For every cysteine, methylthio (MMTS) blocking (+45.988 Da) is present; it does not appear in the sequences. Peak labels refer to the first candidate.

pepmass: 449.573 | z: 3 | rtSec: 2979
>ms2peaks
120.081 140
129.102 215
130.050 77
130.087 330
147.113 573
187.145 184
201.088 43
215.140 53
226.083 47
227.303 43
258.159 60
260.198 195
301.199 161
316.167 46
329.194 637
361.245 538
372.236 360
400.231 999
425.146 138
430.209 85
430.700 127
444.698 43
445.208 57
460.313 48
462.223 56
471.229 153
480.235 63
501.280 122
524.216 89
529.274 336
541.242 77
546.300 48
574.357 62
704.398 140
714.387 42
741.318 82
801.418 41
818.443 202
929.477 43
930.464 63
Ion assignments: 120.081 -> imm(F), 129.102 -> y1-H2O+, 130.087 -> y1-NH3+, 147.113 -> y1+, 187.145 -> int. TL-CO, 201.088 -> int. AE, 215.140 -> int. TL, 258.159 -> b2+, 260.198 -> y2+, 301.199 -> a3+, 329.194 -> b3+, 361.245 -> y3+, 372.236 -> a4+, 400.231 -> b4+, 445.208 -> int. D[Dehydrated]FVT, 460.313 -> y4+, 501.280 -> a5+, 529.274 -> b5+, 704.398 -> y6+, 801.418 -> y7-NH3+, 818.443 -> y7+, 929.477 -> y8-H2O+, 930.464 -> y8-NH3+
Candidate: RTAAEND[Dehydrated]FVTLK (confidence 0.80)

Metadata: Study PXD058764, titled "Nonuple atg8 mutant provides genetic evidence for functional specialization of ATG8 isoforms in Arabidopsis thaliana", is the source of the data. Sampled organism(s): Arabidopsis thaliana. Sample details: strain: Col-0; material: seedlings, 7-day-old; extract: streptavidin pull-down of biotinylated proteins, on-bead trypsin digest. The sample was digested using trypsin. The mass spectrometer used was Orbitrap Exploris 480, with HCD as the fragmentation method.